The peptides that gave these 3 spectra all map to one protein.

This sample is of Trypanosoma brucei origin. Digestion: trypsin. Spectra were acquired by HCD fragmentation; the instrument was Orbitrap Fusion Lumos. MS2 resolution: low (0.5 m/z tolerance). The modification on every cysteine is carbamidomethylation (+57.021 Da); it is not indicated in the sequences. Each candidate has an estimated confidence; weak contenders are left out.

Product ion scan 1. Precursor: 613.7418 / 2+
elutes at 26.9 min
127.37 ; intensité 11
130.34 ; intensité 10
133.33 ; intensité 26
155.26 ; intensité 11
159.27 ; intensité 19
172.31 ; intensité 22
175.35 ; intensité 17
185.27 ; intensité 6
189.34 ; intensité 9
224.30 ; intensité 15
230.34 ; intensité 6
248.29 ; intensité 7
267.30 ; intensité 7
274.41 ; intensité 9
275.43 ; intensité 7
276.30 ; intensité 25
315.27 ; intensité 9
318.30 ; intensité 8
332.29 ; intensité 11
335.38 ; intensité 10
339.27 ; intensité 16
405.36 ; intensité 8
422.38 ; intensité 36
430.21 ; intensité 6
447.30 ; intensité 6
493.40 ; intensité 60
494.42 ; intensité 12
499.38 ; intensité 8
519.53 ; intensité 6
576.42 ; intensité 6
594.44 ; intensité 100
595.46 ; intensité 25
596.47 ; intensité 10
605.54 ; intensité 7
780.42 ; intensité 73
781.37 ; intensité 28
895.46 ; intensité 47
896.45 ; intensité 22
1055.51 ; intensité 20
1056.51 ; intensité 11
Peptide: GNCDWTASCR
P(correct): 0.99
Matched peaks: 594.44 = y5+ | 780.42 = y6+ | 493.40 = y4+ | 895.46 = y7+ | 422.38 = y3+ | 781.37 = y6+ iso1 | 595.46 = y5+ iso1 | 896.45 = y7+ iso1 | 172.31 = b2+ | 1055.51 = y8+ | 159.27 = immonium W | 175.35 = y1+ | 494.42 = y4+ iso1 | 332.29 = b3+ | 155.26 = b2-NH3+ | 1056.51 = y8+ iso1 | 335.38 = y2+ | 315.27 = b3-NH3+ | 405.36 = y3-NH3+ | 318.30 = y2-NH3+ | 519.53 = y8-H2O++ | 447.30 = b4+ | 430.21 = b4-NH3+

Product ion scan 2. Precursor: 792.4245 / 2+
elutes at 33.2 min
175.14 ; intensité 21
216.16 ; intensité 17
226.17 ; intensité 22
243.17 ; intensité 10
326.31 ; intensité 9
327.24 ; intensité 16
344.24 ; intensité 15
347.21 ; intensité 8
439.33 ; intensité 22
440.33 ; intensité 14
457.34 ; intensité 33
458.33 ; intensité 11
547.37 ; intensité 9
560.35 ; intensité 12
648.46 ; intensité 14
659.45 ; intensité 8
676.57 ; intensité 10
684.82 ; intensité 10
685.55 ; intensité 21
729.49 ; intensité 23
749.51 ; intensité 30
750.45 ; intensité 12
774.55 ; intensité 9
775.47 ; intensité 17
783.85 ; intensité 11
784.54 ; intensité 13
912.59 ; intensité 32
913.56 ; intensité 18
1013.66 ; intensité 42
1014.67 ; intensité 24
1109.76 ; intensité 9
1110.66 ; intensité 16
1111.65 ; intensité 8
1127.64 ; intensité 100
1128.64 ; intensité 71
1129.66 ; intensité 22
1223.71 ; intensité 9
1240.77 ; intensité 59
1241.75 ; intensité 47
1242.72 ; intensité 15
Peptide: TNKLNTYTTSITAR
P(correct): 0.99
Matched peaks: 1127.64 = y10+ | 1128.64 = y10+ iso1 | 1240.77 = y11+ | 1241.75 = y11+ iso1 | 1013.66 = y9+ | 457.34 = b4+ | 912.59 = y8+ | 749.51 = y7+ | 1014.67 = y9+ iso1 | 439.33 = b4-H2O+ | 175.14 = y1+ | 913.56 = y8+ iso1 | 216.16 = b2+ | 327.24 = b3-NH3+ | 1110.66 = y10-NH3+ | 344.24 = b3+ | 648.46 = y6+ | 750.45 = y7+ iso1 | 458.33 = b4+ iso1 | 1223.71 = y11-NH3+ | 326.31 = b3-H2O+ | 547.37 = y5+ | 1111.65 = y10-NH3+ iso1 | 347.21 = y3+

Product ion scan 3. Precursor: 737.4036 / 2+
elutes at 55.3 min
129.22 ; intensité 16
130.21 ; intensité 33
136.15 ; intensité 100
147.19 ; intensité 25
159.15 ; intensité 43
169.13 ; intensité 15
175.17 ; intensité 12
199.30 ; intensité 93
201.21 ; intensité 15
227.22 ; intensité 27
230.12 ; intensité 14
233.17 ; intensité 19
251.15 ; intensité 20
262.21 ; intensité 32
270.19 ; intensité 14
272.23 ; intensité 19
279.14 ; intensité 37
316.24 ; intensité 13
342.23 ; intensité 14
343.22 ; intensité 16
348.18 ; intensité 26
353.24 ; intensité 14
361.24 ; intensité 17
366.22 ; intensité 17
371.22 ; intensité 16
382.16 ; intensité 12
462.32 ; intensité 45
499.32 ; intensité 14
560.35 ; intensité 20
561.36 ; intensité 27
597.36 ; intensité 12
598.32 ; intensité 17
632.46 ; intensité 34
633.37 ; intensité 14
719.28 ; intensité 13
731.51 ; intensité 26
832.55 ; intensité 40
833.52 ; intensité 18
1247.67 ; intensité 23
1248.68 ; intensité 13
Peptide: LIDNWTVAVTVDK
P(correct): 0.99
Matched peaks: 199.30 = a2+ | 462.32 = y4+ | 159.15 = immonium W | 832.55 = y8+ | 632.46 = y6+ | 262.21 = y2+ | 227.22 = b2+ | 561.36 = y5+ | 731.51 = y7+ | 147.19 = y1+ | 1247.67 = y11+ | 833.52 = y8+ iso1 | 361.24 = y3+ | 366.22 = y7++ | 129.22 = y1-H2O+ | 343.22 = y3-H2O+ | 633.37 = y6+ iso1 | 342.23 = b3+ | 1248.68 = y11+ iso1

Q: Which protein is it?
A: Voltage-dependent anion-selective channel (25N14.5, Q586M2).

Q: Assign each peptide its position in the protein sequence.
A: GNCDWTASCR (155-164), TNKLNTYTTSITAR (176-189), LIDNWTVAVTVDK (247-259).

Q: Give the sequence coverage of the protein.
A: Sequence coverage is 14% (37 of 270 residues).